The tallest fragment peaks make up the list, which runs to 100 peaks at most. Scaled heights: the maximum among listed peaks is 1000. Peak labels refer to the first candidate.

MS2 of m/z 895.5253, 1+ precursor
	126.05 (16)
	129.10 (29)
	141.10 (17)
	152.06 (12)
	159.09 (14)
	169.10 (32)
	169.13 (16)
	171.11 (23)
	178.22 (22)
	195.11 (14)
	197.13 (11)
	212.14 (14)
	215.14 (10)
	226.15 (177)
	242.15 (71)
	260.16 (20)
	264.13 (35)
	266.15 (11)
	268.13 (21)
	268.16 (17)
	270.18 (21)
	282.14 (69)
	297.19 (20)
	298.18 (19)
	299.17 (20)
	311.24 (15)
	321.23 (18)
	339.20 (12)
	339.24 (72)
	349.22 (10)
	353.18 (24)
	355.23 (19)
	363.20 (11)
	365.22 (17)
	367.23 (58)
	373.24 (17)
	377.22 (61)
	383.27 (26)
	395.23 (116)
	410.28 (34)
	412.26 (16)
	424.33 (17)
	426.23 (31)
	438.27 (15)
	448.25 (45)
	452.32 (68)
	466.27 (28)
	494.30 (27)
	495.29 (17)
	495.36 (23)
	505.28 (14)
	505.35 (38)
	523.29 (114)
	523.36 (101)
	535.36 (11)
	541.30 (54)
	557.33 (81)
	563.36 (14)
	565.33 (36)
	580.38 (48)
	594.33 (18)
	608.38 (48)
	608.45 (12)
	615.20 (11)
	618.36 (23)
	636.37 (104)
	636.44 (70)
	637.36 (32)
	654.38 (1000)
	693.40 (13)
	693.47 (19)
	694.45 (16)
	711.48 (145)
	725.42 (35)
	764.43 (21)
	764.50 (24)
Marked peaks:
- 260.16: y(2) +QI
- 373.24: y(3) +I
- 557.33: y(5) +PS
- 654.38: y(6) +P
- 725.42: y(7) +A
- 171.11: b(2) +VA
- 242.15: b(3) +A
- 339.20: b(4) +P
- 523.29: b(6) +PS
- 636.37: b(7) +I
- 764.43: b(8) +Q
- 355.23: y(3)-H2O
- 637.36: y(6)-NH3
- 505.28: b(6)-H2O
- 618.36: b(7)-H2O
- 495.29: a(6)
- 608.38: a(7)
- 141.10: int AP-CO
- 169.10: int AP
- 195.11: int PP
- 264.13: int PPS-H2O
- 266.15: int APP
- 282.14: int PPS
- 298.18: int PSI
- 353.18: int APPS
- 395.23: int PPSI
- 426.23: int PSIQ
Leading candidate: VAAPPSIQI, 99%
Mods: none; Elemental formula: C41H70N10O12; Mass error: +0.6 ppm; Explained intensity: 56%; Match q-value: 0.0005; From protein: Intraflagellar transport protein 43 homolog (IFT43, Q96FT9); Residues: 118-126; Precursor neutral mass: 894.518 Da; Order not shown by the fragments: V1-A2, P5-S6

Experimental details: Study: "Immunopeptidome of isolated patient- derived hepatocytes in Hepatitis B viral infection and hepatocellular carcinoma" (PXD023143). The sample was obtained from Homo sapiens. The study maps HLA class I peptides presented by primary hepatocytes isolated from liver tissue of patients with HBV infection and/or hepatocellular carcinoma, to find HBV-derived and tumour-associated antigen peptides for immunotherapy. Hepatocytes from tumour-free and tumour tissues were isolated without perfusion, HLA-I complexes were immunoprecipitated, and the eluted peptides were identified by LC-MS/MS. The peptides went into the measurement without being digested by a protease. Instrument: Orbitrap Fusion Lumos; fragmentation: HCD.